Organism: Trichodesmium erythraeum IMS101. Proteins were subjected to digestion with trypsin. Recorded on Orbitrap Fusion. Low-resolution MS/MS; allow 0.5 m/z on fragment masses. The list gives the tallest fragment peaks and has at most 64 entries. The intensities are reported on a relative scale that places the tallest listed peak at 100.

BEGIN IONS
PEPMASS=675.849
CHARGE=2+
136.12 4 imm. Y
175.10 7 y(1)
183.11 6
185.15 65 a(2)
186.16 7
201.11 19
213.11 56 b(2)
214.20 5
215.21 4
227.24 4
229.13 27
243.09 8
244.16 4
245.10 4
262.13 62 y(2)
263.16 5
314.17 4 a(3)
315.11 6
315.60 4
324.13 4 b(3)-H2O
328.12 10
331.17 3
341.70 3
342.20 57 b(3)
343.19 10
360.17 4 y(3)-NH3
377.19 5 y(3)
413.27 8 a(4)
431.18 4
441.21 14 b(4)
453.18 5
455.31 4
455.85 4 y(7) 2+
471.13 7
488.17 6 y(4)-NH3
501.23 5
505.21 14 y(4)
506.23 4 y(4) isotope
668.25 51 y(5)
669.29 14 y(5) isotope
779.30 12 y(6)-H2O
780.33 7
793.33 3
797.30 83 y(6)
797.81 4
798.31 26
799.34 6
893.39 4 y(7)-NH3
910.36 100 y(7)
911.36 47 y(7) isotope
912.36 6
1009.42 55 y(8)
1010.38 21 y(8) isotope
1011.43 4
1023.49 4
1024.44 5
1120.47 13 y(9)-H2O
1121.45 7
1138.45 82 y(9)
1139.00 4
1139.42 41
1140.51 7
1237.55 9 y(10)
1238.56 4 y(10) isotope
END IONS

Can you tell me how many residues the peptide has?
11 residues in total.

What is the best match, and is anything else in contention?
IVEVIEYQDSR (confident)

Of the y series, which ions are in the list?
y1, y2, y3, y4, y5, y6, y7, y8, y9 and y10.

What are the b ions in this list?
b2, b3 and b4.

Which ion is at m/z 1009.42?
The signal at m/z 1009.42 is annotated y(8): the last 8 residues (VIEYQDSR), charge 1+.

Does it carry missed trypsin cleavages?
It has none.